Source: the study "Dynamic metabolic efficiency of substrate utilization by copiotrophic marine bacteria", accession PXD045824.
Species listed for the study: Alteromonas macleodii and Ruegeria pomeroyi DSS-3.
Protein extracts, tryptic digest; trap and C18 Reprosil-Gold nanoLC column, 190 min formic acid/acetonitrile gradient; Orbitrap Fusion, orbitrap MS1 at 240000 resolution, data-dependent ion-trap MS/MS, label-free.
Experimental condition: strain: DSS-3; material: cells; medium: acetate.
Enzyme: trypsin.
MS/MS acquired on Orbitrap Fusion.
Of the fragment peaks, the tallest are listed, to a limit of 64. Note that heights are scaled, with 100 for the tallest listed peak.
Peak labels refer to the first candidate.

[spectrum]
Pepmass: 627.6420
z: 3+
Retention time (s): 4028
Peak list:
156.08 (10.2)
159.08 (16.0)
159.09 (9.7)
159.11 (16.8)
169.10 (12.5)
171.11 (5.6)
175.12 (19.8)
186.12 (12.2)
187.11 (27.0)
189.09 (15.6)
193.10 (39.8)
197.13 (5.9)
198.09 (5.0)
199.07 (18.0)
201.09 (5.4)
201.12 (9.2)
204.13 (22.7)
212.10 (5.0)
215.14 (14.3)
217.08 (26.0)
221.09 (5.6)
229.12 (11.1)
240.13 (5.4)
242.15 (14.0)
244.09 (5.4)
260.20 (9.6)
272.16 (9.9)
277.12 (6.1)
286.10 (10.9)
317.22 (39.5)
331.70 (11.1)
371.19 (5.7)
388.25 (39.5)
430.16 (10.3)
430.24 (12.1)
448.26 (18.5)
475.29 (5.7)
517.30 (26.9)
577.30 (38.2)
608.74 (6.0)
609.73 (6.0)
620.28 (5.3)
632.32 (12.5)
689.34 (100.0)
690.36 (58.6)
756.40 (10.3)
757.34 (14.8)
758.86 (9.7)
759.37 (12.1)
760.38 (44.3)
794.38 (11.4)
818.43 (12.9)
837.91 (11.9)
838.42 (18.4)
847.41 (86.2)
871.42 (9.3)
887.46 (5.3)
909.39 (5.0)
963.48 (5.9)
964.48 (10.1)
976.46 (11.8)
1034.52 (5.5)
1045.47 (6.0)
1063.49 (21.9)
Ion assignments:
159.08,int(SA)
159.11,y3++
171.11,int(GI)
189.09,int(SE-CO)
193.10,a2+
199.07,int(SE-H2O)
201.09,int(EA)
201.12,int(VE-CO)
217.08,int(SE)
221.09,b2+
229.12,int(VE)
242.15,int(LQ)
244.09,int(AGD)
260.20,y2+
317.22,y3+
371.19,int(ELQ)
388.25,y4+
430.24,b4-H2O+
448.26,b4+
517.30,y5+
577.30,b5+
632.32,y6+
689.34,y7+
760.38,y8+
818.43,b7+
847.41,y9+
887.46,b8-H2O+
976.46,y10+
1034.52,b9+
1045.47,y11-H2O+
1063.49,y11+
Best candidate: GYKVELQSESAGDEAGIK
Estimated confidence: 0.90
Competing matches: none found
Modified residues: none | Chemical formula: C80H129N21O31 | Precursor mass error: -6.5 ppm | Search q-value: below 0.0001 | Source protein: Peptide chain release factor 2 (prfB, Q5LQA8) | Location: 158-175 | Taxon: Ruegeria pomeroyi | Observed mass: 1879.904 Da